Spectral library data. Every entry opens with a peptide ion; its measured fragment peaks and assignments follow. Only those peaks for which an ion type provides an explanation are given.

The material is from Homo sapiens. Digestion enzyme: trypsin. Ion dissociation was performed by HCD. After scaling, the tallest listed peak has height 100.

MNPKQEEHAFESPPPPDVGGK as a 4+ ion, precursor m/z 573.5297
110.072 3 H immonium
120.082 3 F immonium
129.103 7 y1-H2O
209.105 2 int(HA)
213.087 6 int(PD)
219.115 4 int(AF)
226.157 4 int(PK)
229.065 4 b2-NH3
246.092 22 b2
261.159 8 y3
310.142 7 int(PPD)
335.183 8 y7(2+)
360.227 25 y4
383.710 9 y8(2+)
432.237 7 y9(2+)
432.740 8 y9(2+) iso1
475.255 4 y5
497.731 3 b8(2+)
509.234 3 b13(3+)
533.245 9 b9(2+)
606.780 10 b10(2+)
651.351 7 y7-H2O
669.362 100 y7
671.306 11 b11(2+)
671.805 17 b11(2+) iso1
705.812 48 b12-H2O(2+)
706.311 53 b12-NH3(2+)
714.818 50 b12(2+)
715.318 63 b12(2+) iso1
766.414 26 y8
Estimated confidence: 99%

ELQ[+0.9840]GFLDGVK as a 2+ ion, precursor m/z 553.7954
120.082 25 F immonium
129.104 10 y1-H2O
130.087 7 y1-NH3
147.114 18 y1
177.104 2 int(GF-CO)
187.073 18 int(Q[+0.9840]G)
205.100 7 int(GF)
215.141 82 a2
225.126 31 b2-H2O
243.136 22 b2
246.182 6 y2
286.142 7 int(LDG)
303.205 38 y3
334.144 2 int(Q[+0.9840]GF)
354.168 10 b3-H2O
400.222 4 y4-H2O
411.191 15 b4-H2O
418.233 38 y4
433.212 2 int(GFLD)
531.319 56 y5
558.260 4 b5-H2O
678.388 22 y6
735.410 100 y7
846.443 26 y8-H2O
864.454 74 y8
977.543 4 y9
Estimated confidence: 99%

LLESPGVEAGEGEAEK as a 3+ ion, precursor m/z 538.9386
102.056 77 E immonium
129.103 100 y1-H2O
130.087 60 y1-NH3
147.113 74 y1
199.181 61 a2
227.176 26 b2
254.151 17 int(PGV)
258.110 14 int(EAG)
258.146 23 y2-H2O
276.157 19 y2
347.194 23 y3
383.194 9 int(PGVE)
533.257 51 y5
586.775 13 y12(2+)
587.278 15 y12(2+) iso1
597.329 33 b6
662.305 7 y6
696.401 9 b7
719.322 83 y7
790.357 43 y8
901.392 8 y9-H2O
919.400 22 y9
Estimated confidence: 99%